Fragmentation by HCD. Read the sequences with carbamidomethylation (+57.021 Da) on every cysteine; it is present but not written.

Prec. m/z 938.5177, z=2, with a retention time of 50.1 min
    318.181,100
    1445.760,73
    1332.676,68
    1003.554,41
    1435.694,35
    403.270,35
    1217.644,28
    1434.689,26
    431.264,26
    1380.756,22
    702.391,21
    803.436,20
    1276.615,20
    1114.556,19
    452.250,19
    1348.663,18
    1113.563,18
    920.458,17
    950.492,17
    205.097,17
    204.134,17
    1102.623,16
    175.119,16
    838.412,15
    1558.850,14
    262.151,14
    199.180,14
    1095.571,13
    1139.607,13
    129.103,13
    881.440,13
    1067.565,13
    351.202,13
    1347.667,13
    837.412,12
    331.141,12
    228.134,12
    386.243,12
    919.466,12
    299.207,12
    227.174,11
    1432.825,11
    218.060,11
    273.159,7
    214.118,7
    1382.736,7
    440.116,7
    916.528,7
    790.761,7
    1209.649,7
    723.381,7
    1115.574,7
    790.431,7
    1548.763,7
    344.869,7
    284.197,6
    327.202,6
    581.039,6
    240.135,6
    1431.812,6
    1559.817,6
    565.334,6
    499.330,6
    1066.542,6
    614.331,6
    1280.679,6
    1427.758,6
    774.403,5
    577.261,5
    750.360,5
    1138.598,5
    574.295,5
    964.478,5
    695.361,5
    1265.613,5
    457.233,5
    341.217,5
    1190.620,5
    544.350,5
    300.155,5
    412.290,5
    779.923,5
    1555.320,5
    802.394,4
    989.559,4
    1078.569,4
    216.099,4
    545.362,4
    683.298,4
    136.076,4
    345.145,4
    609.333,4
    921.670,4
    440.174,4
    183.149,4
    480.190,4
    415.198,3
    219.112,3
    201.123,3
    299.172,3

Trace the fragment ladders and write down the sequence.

Taking the precursor at m/z 938.5177 with its charge of 2+, we get a neutral mass of 1875.021 Da.

y-ion ladder, read starting at the C-terminus, from H2O plus a proton (19.018):
y2 204.134: +185.116 = a mass that would fit G + K
y3 351.202: +147.068 = F
y4 452.250: +101.048 = T
y5 565.334: +113.084 = L/I
y6 702.391: +137.057 = H
y7 803.436: +101.045 = T
y8 916.528: +113.092 = L/I
y9 1003.554: +87.026 = S
y10 1102.623: +99.069 = V
y11 1217.644: +115.021 = D
y12 1332.676: +115.032 = D
y13 1445.760: +113.084 = L/I
y14 1558.850: +113.090 = L/I
MH+ - last y ion: 317.18 = an unread stretch

b ions: N-terminus first, starting mass one proton (1.007):
b2 205.097: +204.090 = a mass that would fit F + G
b3 318.181: +113.084 = L/I
b4 431.264: +113.083 = L/I
b5 544.350: +113.086 = L/I
b7 774.403: +230.053 = tentatively D + D

Result: <204.090>LLLDDVSLTHLTF<185.116>, incomplete where a mass is shown. Leu and Ile weigh the same, so both are written L.

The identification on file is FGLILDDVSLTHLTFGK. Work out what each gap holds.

The gap of 204.090 is FG, calculated 204.090.
The gap of 185.116 is GK, calculated 185.116.
Total: 1875.014 Da calculated, 1875.021 Da from the precursor.

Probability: 99%
Ions assigned:
m/z 129.103: y1-H2O
m/z 199.180: internal-LI-CO
m/z 201.123: internal-SL
m/z 204.134: y2
m/z 205.097: b2
m/z 227.174: internal-LI
m/z 284.197: internal-GLI
m/z 318.181: b3
m/z 351.202: y3
m/z 403.270: a4
m/z 431.264: b4
m/z 452.250: y4
m/z 544.350: b5
m/z 565.334: y5
m/z 609.333: y11²⁺
m/z 702.391: y6
m/z 723.381: y13²⁺
m/z 774.403: b7
m/z 779.923: y14²⁺
m/z 803.436: y7
m/z 916.528: y8
m/z 1003.554: y9
m/z 1102.623: y10
m/z 1217.644: y11
m/z 1332.676: y12
m/z 1427.758: y13-H2O
m/z 1445.760: y13
m/z 1558.850: y14
Apparently also in the isolation window: VGGLLSAYYLSGEEIFR (2+), giving y1 175.119, b3 214.118, b4 327.202, y7 837.412, y8 950.492, y10 1276.615, y12 1434.689